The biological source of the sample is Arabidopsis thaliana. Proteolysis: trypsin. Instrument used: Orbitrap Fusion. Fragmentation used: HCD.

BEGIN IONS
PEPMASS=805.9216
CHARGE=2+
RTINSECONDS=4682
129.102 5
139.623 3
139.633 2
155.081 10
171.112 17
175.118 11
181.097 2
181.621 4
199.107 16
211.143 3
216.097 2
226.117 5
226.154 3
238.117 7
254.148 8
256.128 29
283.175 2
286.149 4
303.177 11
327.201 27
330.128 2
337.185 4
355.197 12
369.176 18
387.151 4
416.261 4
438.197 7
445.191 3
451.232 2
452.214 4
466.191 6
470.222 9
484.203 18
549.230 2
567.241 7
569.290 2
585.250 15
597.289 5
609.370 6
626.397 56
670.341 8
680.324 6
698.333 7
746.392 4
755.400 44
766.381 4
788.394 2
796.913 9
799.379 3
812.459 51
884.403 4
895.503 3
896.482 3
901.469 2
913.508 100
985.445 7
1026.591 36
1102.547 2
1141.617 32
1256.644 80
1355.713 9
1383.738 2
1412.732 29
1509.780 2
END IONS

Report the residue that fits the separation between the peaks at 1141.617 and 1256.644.
The gap equals 115.027 and corresponds to aspartate (D), which has a residue mass of 115.027.

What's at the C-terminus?
Arginine (R).

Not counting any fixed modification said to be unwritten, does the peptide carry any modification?
No, nothing to report.

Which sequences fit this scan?
TPGVDDITGEPLIQR (confidence 99%)

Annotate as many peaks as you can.
PG internal (155.081), a2 (171.112), y1 (175.118), b2-H2O (181.097), b2 (199.107), PL internal (211.143), b3-H2O (238.117), PGV internal (254.148), b3 (256.128), y2-NH3 (286.149), y2 (303.177), a4 (327.201), VDD internal (330.128), b4-H2O (337.185), b4 (355.197), PGVD internal (369.176), GVDD internal (387.151), y3 (416.261), DDIT internal (445.191), b5-H2O (452.214), b5 (470.222), PGVDD internal (484.203), b6-H2O (567.241), b6 (585.250), PGVDDI internal (597.289), y5-NH3 (609.370), y5 (626.397), a7 (670.341), b7-H2O (680.324), b7 (698.333), y14-H2O++ (746.392), y14++ (755.400), p-H2O++ (796.913), b8 (799.379), y7 (812.459), y8-H2O (895.503), y8-NH3 (896.482), y8 (913.508), b10 (985.445), y9 (1026.591), y10 (1141.617), y11 (1256.644), y12 (1355.713), y13 (1412.732), y14 (1509.780)

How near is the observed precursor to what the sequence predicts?
Theoretical m/z 805.9229; mass error -1.6 ppm.

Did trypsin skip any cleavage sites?
No missed sites.